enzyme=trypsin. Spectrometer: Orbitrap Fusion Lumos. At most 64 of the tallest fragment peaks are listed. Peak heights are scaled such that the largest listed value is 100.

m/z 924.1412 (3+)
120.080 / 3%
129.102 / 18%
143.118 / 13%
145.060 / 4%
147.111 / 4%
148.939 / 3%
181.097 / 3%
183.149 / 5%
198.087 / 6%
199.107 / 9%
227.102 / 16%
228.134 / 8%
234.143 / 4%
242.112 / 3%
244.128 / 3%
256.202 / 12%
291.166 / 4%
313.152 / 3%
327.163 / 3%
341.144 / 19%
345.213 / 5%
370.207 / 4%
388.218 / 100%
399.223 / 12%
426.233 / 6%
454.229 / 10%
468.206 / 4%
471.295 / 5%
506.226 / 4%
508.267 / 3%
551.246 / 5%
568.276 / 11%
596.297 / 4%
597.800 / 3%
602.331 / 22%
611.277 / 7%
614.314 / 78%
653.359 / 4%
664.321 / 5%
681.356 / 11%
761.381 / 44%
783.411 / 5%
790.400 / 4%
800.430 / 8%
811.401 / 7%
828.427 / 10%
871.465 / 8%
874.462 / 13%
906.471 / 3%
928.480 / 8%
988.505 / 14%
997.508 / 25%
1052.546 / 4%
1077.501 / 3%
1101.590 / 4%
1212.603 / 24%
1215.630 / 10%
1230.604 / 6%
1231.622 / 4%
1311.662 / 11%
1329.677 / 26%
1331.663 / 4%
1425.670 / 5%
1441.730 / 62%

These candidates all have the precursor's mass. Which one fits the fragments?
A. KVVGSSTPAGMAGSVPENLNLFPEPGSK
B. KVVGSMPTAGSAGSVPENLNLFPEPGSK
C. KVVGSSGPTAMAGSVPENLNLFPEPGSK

B, sequence KVVGSMPTAGSAGSVPENLNLFPEPGSK. Match counts for b and y ions: 15 for A, 19 for B and 15 for C.

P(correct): 0.99
Fragment ions:
m/z 120.080: imm F
m/z 129.102: y1-H2O
m/z 145.060: int(GS)
m/z 147.111: y1
m/z 181.097: int(PT-H2O)
m/z 199.107: int(PT)
m/z 227.102: int(PE)
m/z 228.134: int(NL)
m/z 234.143: y2
m/z 242.112: int(PGS)
m/z 244.128: int(VGS)
m/z 291.166: y3
m/z 327.163: int(PTAG)
m/z 341.144: int(PEN)
m/z 370.207: y4-H2O
m/z 388.218: y4
m/z 454.229: int(PENL)
m/z 468.206: int(PEPGS)
m/z 471.295: b5
m/z 508.267: b11^2
m/z 596.297: y6-H2O
m/z 602.331: b6
m/z 614.314: y6
m/z 664.321: y12-NH3^2
m/z 681.356: int(PENLNL)
m/z 761.381: y7
m/z 783.411: b8-NH3
m/z 800.430: b8
m/z 871.465: b9
m/z 874.462: y8
m/z 928.480: b10
m/z 988.505: y9
m/z 997.508: b11-H2O
m/z 1101.590: y10
m/z 1212.603: b14-H2O
m/z 1215.630: y11
m/z 1230.604: b14
m/z 1231.622: b25-H2O^2
m/z 1311.662: b15-H2O
m/z 1329.677: b15
m/z 1441.730: y13